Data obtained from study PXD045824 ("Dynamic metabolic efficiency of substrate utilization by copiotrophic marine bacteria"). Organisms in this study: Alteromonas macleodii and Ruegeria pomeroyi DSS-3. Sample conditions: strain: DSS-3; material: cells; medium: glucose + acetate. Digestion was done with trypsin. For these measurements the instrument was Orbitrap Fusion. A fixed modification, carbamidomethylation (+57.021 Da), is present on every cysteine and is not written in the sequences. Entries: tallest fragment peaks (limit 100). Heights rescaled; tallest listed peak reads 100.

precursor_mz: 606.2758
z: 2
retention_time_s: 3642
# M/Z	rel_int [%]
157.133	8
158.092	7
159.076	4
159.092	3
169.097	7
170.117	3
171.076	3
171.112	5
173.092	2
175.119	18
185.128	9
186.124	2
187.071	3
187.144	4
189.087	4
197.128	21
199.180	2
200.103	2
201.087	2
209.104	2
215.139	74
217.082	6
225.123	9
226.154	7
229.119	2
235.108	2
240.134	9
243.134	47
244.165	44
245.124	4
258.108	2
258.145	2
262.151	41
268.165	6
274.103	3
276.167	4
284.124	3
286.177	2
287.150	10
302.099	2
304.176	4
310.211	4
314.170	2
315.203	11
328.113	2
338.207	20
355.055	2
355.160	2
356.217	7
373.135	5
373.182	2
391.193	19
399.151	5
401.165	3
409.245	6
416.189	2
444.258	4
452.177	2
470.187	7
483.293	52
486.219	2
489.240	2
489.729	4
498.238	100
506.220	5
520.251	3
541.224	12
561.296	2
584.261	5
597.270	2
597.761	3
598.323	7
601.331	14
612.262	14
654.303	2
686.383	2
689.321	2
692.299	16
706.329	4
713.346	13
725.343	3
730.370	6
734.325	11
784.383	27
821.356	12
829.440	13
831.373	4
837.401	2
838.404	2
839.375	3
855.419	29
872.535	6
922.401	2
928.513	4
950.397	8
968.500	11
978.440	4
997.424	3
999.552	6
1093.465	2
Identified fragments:
y1-NH3 158.092
W immonium 159.092
y1 175.119
a2 189.087
b2 217.082
y2-NH3 245.124
y2 262.151
y3-H2O 373.182
y3 391.193
y6-NH3^2+ 416.189
y7-NH3^2+ 489.729
y7^2+ 498.238
y4 506.220
b4 520.251
precursor-H2O^2+ 597.270
precursor-NH3^2+ 597.761
y5 692.299
b5 706.329
b6 821.356
y6-NH3 831.373
a7 922.401
b7 950.397
y7-NH3 978.440
y8-NH3 1093.465
Likeliest peptide: TDFRWDESR
Match probability: 99%
Elemental formula: C52H74N16O18
Precursor mass error: +0.3 ppm
Bonds covered: 6 of 8
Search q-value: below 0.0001
Source protein: D-alanine--D-alanine ligase (ddl, Q5LU57)
Residues: 250-258
Protein's organism: Ruegeria pomeroyi
Neutral mass: 1210.537 Da
Residues whose order the peaks leave open: T1-D2, F3-R4
Likely co-fragmented peptide: ELLAADDPAAPK [z=2] - b2 243.134, y2 244.165, y3 315.203, b3 356.217, y5 483.293, y7 713.346, y8 784.383, y9 855.419, y10 968.500